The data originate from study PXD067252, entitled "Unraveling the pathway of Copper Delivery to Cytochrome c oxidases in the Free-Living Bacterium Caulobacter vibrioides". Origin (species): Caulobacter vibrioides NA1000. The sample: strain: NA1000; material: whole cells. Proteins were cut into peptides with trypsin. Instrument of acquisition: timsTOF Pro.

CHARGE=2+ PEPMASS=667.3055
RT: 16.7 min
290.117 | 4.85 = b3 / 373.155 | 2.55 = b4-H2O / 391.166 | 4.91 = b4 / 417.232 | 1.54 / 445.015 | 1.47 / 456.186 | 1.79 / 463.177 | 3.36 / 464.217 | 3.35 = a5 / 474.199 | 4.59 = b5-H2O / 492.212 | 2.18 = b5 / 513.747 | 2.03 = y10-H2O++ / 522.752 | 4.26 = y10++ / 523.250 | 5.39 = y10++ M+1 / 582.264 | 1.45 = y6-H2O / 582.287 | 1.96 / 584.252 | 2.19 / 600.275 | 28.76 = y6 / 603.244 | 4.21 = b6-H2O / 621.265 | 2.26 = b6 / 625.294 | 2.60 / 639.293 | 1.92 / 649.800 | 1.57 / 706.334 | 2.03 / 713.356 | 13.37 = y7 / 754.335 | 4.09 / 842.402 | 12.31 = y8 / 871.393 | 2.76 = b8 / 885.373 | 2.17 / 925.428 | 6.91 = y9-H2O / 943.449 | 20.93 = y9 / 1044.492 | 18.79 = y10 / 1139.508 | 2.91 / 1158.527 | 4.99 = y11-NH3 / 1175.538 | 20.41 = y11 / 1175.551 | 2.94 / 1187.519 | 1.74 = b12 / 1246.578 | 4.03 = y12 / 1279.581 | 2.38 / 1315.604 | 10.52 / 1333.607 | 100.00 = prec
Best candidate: SAMTTEIHGDGSK
ID confidence: 0.99
Modified residues: none
Calculated monoisotopic mass: 1332.5980 Da
Explained intensity: 86%
Bond coverage: 9 of 12
Protein: Thioredoxin reductase (CCNA_03013, A0A0H3CAI8)
Organism: Caulobacter vibrioides
Measured neutral mass: 1332.596 Da
Residues the ladder does not order: G9-S12